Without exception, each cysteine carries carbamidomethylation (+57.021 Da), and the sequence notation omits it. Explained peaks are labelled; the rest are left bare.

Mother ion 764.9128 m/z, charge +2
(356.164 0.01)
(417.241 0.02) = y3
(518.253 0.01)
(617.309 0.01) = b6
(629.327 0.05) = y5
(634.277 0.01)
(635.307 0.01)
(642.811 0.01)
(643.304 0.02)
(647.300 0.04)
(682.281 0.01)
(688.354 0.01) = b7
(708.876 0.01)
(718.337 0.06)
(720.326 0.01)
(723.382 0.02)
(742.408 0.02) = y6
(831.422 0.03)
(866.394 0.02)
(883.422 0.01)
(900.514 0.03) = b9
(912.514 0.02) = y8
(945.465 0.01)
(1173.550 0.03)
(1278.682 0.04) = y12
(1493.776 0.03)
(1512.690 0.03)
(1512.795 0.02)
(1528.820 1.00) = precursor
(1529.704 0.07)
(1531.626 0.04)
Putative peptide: LHGATHAVIPDRIE 0.90
Modifications: none | Calculated mass: 1527.8158 Da | Error: -3.1 ppm | Explained intensity: 69% | Cleavages seen: 6 of 13 | From protein: UDP-N-acetylglucosamine 1-carboxyvinyltransferase (murA, B8GZB1) | Position in protein: 226-239 | Protein's organism: Caulobacter vibrioides | Neutral mass: 1527.811 Da | Specificity: one end was not made by the enzyme | Residues the ladder does not order: L1-H2, G3-H6, P10-D11, R12-E14

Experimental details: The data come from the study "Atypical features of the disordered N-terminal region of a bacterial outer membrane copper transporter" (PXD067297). The analysed material came from Caulobacter vibrioides NA1000. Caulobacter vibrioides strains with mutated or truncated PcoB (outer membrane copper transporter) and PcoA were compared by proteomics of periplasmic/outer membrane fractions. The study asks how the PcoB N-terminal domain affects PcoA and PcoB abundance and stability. Experimental condition: strain: NA1000; medium: PYE. Protease for the digest: trypsin. The experiment used timsTOF Pro as its mass spectrometer.